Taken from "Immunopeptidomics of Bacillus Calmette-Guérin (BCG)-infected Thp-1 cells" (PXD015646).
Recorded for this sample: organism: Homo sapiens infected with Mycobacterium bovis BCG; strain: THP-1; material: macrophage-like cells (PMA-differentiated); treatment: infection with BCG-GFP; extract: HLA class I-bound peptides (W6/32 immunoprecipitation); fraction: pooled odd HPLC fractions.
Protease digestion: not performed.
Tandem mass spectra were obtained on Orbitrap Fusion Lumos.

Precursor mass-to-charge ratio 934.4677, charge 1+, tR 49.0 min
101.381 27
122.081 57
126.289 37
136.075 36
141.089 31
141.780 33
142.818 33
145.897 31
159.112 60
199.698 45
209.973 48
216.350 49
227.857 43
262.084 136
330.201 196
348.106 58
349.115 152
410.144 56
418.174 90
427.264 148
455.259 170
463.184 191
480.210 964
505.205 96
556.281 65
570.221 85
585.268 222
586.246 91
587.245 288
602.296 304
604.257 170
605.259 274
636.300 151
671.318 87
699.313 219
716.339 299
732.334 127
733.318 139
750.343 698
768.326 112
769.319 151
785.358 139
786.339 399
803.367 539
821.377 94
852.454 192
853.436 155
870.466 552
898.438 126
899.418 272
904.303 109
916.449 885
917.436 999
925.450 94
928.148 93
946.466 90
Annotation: [(480.210, "y4"), (636.300, "y6 +GV"), (750.343, "y7 +N"), (821.377, "y8 +A"), (455.259, "b5"), (602.296, "b6 +M(ox)"), (716.339, "b7 +N"), (803.367, "b8 +S"), (463.184, "y4-NH3"), (732.334, "y7-H2O"), (733.318, "y7-NH3"), (585.268, "b6-NH3"), (699.313, "b7-NH3"), (785.358, "b8-H2O"), (786.339, "b8-NH3"), (427.264, "a5"), (870.466, "precursor-CH4SO"), (916.449, "precursor-H2O"), (917.436, "precursor-NH3"), (262.084, "M(ox)N internal"), (349.115, "M(ox)NS internal"), (418.174, "NGVM(ox) internal")]
Call: LANGVM(ox)NSL
Confidence: 0.99
Modifications: oxidation on M6
Elemental formula: C38H67N11O14S
Share of listed intensity explained: 69%
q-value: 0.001
Measured neutral mass: 933.460 Da
Order not shown by the fragments: G4-V5